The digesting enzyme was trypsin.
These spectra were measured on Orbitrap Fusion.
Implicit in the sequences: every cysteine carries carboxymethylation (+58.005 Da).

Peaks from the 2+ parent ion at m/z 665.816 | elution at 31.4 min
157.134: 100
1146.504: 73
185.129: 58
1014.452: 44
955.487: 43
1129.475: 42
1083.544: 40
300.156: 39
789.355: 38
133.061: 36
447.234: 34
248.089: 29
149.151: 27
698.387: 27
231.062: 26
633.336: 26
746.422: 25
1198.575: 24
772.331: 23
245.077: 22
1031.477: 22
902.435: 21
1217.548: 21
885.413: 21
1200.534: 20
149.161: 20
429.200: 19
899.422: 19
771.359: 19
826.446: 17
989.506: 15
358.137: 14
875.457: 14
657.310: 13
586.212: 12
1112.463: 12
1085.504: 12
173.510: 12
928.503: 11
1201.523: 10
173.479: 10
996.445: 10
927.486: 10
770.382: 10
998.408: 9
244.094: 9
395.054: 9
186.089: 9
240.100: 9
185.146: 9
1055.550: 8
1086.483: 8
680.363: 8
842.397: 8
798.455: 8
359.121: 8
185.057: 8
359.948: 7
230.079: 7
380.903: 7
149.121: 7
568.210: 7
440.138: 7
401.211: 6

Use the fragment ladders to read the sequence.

The precursor ion at m/z 665.816 carries charge 2+, so its neutral mass is 1329.617 Da.

The y ions, taken from the C-terminus, build up from water plus a proton (19.018):
y1 133.061: +114.043 = N
y2 248.089: +115.028 = D
y 789.355: +541.266 = residues not identified by this step
y 902.435: +113.080 = L/I
y 1031.477: +129.042 = E
y 1146.504: +115.027 = D
y 1217.548: +71.044 = A
Gap from the last y ion to MH+: 113.08 = L/I

b ladder from the N-terminus, baseline proton = 1.007:
b2 185.129: +184.122 = possibly A + L/I (order not shown)
b3 300.156: +115.027 = D
b4 429.200: +129.044 = E
b6 698.387: +269.187 = possibly L/I + R (order not shown)
b7 826.446: +128.059 = Q
b8 955.487: +129.041 = E
b9 1083.544: +128.057 = Q
b10 1198.575: +115.031 = D
From: last b ion; to: whole peptide (MH+ - H2O); difference: 114.04 = N

Across the two ladders, b 698.387 to the complement of y 789.355: 156.11 = R

The matched peptide reads LADELRQEQDN and has a calculated mass of 1329.616 Da. Caveat: nothing in these steps tells L from I.

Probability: 99%
Labelled peaks: y(1) 133.061 | a(2) 157.134 | b(2) 185.129 | y(2)-H2O 230.079 | y(2)-NH3 231.062 | int(QD) 244.094 | int(DE) 245.077 | y(2) 248.089 | b(3) 300.156 | y(3)-H2O 358.137 | y(3)-NH3 359.121 | b(4) 429.200 | precursor-NH3²⁺ 657.310 | b(6) 698.387 | y(6)-NH3 772.331 | y(6) 789.355 | a(7) 798.455 | b(7) 826.446 | y(7)-NH3 885.413 | y(7) 902.435 | b(8) 955.487 | y(8)-NH3 1014.452 | y(8) 1031.477 | a(9) 1055.550 | b(9) 1083.544 | y(9)-NH3 1129.475 | y(9) 1146.504 | b(10) 1198.575 | y(10) 1217.548